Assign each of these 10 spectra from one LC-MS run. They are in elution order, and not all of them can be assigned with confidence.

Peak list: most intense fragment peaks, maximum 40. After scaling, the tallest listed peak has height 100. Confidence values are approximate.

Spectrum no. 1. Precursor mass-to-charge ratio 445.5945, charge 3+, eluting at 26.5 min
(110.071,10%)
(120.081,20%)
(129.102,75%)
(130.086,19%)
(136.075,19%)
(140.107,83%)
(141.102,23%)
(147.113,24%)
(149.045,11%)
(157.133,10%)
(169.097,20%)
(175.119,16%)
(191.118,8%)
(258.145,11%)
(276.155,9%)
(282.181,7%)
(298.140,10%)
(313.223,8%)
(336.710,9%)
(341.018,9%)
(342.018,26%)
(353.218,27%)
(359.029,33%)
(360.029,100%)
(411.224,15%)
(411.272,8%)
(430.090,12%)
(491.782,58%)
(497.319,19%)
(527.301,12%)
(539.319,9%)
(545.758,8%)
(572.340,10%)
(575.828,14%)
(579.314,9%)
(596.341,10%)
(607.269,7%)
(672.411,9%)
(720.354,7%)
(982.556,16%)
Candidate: K(prop)PAPEK(prop)KPAEK (80%); or (prop)-KPAPEK(prop)KPAEK (5%); or other (15%)
Organism: Homo sapiens
Assignments for the leading candidate: y_1-H2O 129.102 | y_1-NH3 130.086 | y_1 147.113 | a_1 157.133 | y_2-H2O 258.145 | y_2 276.155 | b_2 282.181 | int(APE) 298.140 | b_3 353.218 | int(PEK(prop)) 411.224 | y_8²⁺ 491.782 | y_9²⁺ 527.301 | int(PEK(prop)K) 539.319 | y_5 572.340 | y_10²⁺ 575.828 | b_5 579.314 | y_8 982.556

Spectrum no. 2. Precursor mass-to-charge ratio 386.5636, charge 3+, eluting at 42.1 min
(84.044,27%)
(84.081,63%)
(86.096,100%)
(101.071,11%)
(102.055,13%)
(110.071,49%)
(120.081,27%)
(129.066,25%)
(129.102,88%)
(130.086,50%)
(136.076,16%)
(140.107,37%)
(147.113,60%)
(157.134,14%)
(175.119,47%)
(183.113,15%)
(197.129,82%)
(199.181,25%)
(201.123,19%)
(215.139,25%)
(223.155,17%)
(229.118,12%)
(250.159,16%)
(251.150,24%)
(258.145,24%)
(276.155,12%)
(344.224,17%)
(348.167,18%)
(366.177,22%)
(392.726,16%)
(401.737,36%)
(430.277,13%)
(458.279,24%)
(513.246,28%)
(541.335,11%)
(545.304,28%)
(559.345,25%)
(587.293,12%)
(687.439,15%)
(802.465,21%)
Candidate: EILDKK(prop)VEK (90%)
Residues the ladder does not order: E1-I2, K6-V7
Assignments: imm E-H2O 84.044 | imm K-NH3 84.081 | imm L/I 86.096 | a_1 102.055 | y_1-H2O 129.102 | y_1-NH3 130.086 | y_1 147.113 | a_2 215.139 | y_2-H2O 258.145 | y_2 276.155 | y_5²⁺ 344.224 | y_6²⁺ 401.737 | y_7²⁺ 458.279 | y_4-H2O 541.335 | y_4 559.345 | y_5 687.439 | y_6 802.465

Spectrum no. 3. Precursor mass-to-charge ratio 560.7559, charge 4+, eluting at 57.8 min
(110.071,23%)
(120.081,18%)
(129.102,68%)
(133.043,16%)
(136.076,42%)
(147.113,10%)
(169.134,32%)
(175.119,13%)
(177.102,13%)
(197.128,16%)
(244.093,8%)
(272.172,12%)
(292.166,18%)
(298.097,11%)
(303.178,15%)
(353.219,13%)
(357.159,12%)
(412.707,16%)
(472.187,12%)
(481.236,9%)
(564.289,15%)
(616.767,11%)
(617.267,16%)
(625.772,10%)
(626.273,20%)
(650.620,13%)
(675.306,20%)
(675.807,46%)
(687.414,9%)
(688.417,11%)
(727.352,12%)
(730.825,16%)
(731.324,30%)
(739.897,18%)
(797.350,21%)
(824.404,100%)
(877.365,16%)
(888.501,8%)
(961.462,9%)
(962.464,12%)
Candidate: YKPVC(cam)N(deam)QVEC(cam)HPYFNQR (90%); or YKPVC(cam)NQ(deam)VEC(cam)HPYFNQR (10%)
Residues the ladder does not order: Y1-K2, P3-Q7, E9-C10, F14-N15
Assignments for the leading candidate: imm H 110.071 | imm F 120.081 | imm C(cam) 133.043 | imm Y 136.076 | int(PV-CO) 169.134 | y_1 175.119 | int(PV) 197.128 | int(N(deam)Q) 244.093 | b_2 292.166 | int(C(cam)H) 298.097 | y_2 303.178 | int(PVC(cam)) 357.159 | y_6²⁺ 412.707 | int(PVC(cam)N(deam)) 472.187 | y_7²⁺ 481.236 | y_4 564.289 | y_9-H2O²⁺ 616.767 | y_9-H2O²⁺ iso1 617.267 | y_9²⁺ 625.772 | y_10²⁺ 675.306 | y_5 727.352 | y_11-NH3²⁺ 730.825 | y_6 824.404 | y_7 961.462

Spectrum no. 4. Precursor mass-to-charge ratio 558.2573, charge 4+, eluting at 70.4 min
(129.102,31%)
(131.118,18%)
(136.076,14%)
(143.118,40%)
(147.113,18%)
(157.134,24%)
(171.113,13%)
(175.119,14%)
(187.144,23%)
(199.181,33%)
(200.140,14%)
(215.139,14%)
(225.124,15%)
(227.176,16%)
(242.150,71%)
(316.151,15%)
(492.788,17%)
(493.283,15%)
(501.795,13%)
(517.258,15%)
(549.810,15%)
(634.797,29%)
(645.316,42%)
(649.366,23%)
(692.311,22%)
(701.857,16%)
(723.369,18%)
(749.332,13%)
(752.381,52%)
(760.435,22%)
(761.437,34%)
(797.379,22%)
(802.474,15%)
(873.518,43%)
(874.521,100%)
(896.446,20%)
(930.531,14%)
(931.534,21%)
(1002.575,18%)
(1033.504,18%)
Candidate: AKIDMSSNN(deam)GC(cam)MRDPTLYR (90%)
Organism: Homo sapiens
Residues the ladder does not order: A1-K2, I3-S7, G10-D14, P15-Y18
Assignments: imm Y 136.076 | y_1 175.119 | b_2 200.140 | y_10²⁺ 634.797 | y_5 649.366 | y_11²⁺ 692.311 | y_12²⁺ 749.332

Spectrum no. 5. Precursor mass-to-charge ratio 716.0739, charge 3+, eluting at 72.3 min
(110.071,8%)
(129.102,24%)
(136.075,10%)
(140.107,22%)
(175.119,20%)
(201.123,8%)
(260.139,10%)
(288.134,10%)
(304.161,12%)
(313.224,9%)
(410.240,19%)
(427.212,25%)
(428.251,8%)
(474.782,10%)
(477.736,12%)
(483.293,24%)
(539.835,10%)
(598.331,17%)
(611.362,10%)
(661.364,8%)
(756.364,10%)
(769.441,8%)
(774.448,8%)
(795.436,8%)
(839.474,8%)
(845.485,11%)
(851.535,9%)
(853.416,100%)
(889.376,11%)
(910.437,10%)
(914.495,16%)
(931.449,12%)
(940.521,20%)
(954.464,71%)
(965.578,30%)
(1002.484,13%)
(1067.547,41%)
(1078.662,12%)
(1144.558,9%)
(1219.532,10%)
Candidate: AATK(prop)KPVVNIITPSHVEER with an M+1 precursor (90%)
Organism: Homo sapiens
Residues the ladder does not order: A1-K4, P6-V8, S14-E17
Assignments: imm H 110.071 | y_1 175.119 | y_2 304.161 | int(K(prop)K) 313.224 | b_4-H2O 410.240 | y_7²⁺ 427.212 | b_4 428.251 | b_9-NH3²⁺ 474.782 | y_8²⁺ 477.736 | b_9²⁺ 483.293 | b_10²⁺ 539.835 | y_6 756.364 | y_14²⁺ 795.436 | b_8 851.535 | y_7 853.416 | y_8 954.464 | b_9 965.578 | y_9 1067.547 | b_10 1078.662

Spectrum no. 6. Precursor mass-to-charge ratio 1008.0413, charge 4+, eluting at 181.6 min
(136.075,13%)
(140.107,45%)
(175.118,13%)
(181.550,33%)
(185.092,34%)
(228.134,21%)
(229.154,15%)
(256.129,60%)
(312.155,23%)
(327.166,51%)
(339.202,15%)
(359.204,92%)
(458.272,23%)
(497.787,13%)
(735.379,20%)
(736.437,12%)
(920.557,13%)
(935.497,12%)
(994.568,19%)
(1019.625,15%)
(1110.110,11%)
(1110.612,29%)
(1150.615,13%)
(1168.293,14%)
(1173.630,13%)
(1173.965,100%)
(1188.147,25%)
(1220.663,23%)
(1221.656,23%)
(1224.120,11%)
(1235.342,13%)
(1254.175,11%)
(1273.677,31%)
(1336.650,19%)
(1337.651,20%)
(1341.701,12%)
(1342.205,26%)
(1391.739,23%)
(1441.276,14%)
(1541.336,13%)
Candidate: AGVAPLQVK(prop)VQGPK(prop)GLVEPVDVVDNADGTQTVNYVPSR (40%); or other (60%)
Assignments: imm Y 136.075 | y_1 175.118 | b_3 228.134 | int(PVD) 312.155 | int(PLQ) 339.202 | y_3 359.204 | y_4 458.272 | y_6 735.379 | b_8 736.437 | b_9 920.557 | y_8 935.497 | b_10 1019.625 | y_12 1336.650 | y_12 iso1 1337.651

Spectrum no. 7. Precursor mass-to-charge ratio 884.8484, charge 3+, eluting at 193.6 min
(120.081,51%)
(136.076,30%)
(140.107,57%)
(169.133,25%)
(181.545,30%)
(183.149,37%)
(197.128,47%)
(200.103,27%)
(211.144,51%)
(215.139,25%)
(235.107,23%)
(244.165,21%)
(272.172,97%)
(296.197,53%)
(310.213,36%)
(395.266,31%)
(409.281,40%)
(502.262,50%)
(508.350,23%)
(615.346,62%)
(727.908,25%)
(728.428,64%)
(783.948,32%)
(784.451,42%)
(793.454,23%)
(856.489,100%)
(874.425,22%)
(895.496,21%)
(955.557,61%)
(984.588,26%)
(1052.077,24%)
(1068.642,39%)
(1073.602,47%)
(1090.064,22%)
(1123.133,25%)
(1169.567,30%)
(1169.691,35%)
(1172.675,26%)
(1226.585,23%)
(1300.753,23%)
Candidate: LPVVVPLHSLDEK(prop)TLVQILTEPR (90%)
Organism: Homo sapiens
Residues the ladder does not order: L1-P2, P6-K13, T20-E21, P22-R23
Assignments: int(PV-CO) 169.133 | a_2 183.149 | int(PV) 197.128 | b_2 211.144 | int(TL) 215.139 | y_2 272.172 | int(PVV) 296.197 | b_3 310.213 | int(PVVV) 395.266 | b_4 409.281 | y_4 502.262 | b_5 508.350 | y_5 615.346 | y_6 728.428 | b_14-H2O²⁺ 783.948 | b_14-H2O²⁺ iso1 784.451 | y_7 856.489 | y_8 955.557 | y_9 1068.642 | y_10 1169.691

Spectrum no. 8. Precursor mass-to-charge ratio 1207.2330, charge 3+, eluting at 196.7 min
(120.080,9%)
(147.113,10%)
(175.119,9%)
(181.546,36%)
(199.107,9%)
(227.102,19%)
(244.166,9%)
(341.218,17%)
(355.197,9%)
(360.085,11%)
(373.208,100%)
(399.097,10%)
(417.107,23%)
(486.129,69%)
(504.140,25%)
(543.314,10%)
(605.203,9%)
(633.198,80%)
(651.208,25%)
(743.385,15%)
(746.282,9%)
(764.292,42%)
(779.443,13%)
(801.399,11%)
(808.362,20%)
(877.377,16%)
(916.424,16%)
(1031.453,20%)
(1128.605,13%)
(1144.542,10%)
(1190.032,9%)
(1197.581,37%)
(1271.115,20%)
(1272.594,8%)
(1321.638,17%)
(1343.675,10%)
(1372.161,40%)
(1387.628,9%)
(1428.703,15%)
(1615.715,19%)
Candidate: C(pyrocam)SEGSFLLTTFPRPVTVEPMDQLDDEEGLPEK (70%); or other (30%)
Assignments: imm F 120.080 | y_1 147.113 | int(EP-CO) 199.107 | int(EP) 227.102 | y_3-H2O 355.197 | b_3 360.085 | y_3 373.208 | b_4-H2O 399.097 | b_4 417.107 | b_5-H2O 486.129 | b_5 504.140 | y_5 543.314 | b_6-H2O 633.198 | b_6 651.208 | b_7-H2O 746.282 | b_7 764.292 | y_7 801.399 | y_14²⁺ 808.362 | b_8 877.377 | y_8 916.424 | y_9 1031.453 | y_10 1144.542 | y_21²⁺ 1197.581 | y_22²⁺ 1271.115 | y_11 1272.594 | y_23²⁺ 1321.638 | y_24²⁺ 1372.161 | y_12 1387.628 | y_25²⁺ 1428.703 | y_14 1615.715

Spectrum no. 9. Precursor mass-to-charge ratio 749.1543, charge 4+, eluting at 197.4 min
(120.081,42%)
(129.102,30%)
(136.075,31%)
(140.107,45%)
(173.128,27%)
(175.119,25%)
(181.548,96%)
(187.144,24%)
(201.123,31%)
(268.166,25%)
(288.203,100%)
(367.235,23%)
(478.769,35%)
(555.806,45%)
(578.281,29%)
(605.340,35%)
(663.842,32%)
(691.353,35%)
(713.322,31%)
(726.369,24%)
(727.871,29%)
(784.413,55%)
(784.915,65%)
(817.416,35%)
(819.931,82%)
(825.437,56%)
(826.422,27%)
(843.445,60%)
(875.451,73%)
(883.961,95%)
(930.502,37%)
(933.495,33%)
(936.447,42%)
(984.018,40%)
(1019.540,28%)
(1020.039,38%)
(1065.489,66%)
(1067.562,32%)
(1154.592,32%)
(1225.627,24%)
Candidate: LSK(prop)EETVLATVQALQTASHLSQQADLR (90%)
Organism: Homo sapiens
Residues the ladder does not order: L1-S2, K3-V7, S21-D25
Assignments: a_2 173.128 | y_1 175.119 | b_2 201.123 | y_2 288.203 | b_3-H2O 367.235 | b_8²⁺ 478.769 | b_10-H2O²⁺ 555.806 | b_11-H2O²⁺ 605.340 | y_12²⁺ 663.842 | b_6-H2O 726.369 | y_13²⁺ 727.871 | y_14²⁺ 784.413 | y_14²⁺ iso1 784.915 | y_7 817.416 | y_15²⁺ 819.931 | b_7-H2O 825.437 | b_7-NH3 826.422 | b_7 843.445 | y_16-NH3²⁺ 875.451 | y_16²⁺ 883.961 | y_8 930.502 | y_17²⁺ 933.495 | y_18²⁺ 984.018 | y_19²⁺ 1019.540 | y_19²⁺ iso1 1020.039 | y_9 1067.562 | y_10 1154.592 | y_11 1225.627

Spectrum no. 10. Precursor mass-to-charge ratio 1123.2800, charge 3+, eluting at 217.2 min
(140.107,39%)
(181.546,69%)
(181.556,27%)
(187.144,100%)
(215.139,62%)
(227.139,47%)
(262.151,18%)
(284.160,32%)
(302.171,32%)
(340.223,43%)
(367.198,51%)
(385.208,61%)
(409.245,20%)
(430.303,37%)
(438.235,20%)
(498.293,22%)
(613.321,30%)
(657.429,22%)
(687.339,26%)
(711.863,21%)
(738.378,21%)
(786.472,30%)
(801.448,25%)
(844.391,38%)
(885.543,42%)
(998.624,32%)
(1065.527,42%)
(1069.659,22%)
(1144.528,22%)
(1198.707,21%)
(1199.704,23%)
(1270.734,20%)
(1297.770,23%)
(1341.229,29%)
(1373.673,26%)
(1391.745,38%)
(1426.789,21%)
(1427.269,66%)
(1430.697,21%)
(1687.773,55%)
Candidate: TLSTIATSTDAASVVHSTDLVVEAIVENLK(prop)VK (40%); or other (60%)
Assignments: a_2 187.144 | b_2 215.139 | b_3-H2O 284.160 | b_3 302.171 | b_4-H2O 385.208 | y_3 430.303 | b_5-H2O 498.293 | y_5 657.429 | y_6 786.472 | y_7 885.543 | y_8 998.624 | y_9 1069.659 | y_10 1198.707 | y_10 iso1 1199.704 | y_11 1297.770

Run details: Species in the dataset: Escherichia coli and Homo sapiens. Sample conditions: strain: A549; material: cells; treatment: no fixation; dose: 1 mM labeling reagent; time: 30 min labeling; medium: Ham's F-12K with 10% FBS. Digestion was done with trypsin. Fragmentation by HCD; spectra measured on Orbitrap Eclipse.